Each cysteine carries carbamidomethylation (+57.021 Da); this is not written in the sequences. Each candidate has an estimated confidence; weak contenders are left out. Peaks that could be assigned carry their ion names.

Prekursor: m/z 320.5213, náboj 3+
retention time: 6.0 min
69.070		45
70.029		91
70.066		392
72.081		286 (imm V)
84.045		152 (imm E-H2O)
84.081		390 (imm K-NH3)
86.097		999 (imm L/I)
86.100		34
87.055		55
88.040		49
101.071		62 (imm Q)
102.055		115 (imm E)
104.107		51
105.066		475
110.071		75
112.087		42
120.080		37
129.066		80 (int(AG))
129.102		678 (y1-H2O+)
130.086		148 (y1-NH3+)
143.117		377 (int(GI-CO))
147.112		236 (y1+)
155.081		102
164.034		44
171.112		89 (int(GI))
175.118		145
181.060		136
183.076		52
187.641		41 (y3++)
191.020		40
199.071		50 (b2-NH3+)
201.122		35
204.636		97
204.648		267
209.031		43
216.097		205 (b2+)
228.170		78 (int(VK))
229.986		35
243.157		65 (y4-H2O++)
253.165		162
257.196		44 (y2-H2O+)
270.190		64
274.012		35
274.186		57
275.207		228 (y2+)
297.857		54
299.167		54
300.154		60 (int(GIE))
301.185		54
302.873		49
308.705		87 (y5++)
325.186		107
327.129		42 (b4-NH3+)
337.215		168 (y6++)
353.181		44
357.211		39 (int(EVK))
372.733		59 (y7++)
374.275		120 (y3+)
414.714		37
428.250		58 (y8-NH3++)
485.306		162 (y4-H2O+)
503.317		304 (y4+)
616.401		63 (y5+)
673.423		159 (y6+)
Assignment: SQAGIEVKK
How sure: 0.99
Modifications: none; Molecular formula: C41H74N12O14; Calculated monoisotopic mass: 958.5447 Da; Mass error: -2.8 ppm; Explained intensity: 65%; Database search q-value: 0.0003; Measured neutral mass: 958.542 Da

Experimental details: Sampled organism(s): Mus musculus. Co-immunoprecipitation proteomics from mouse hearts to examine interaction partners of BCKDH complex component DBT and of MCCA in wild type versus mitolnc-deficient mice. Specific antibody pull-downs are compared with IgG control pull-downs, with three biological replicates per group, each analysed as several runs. The sample: treatment: anti-MCCA antibody pull-down. enzyme=trypsin. Spectra from Q Exactive, fragmentation method HCD.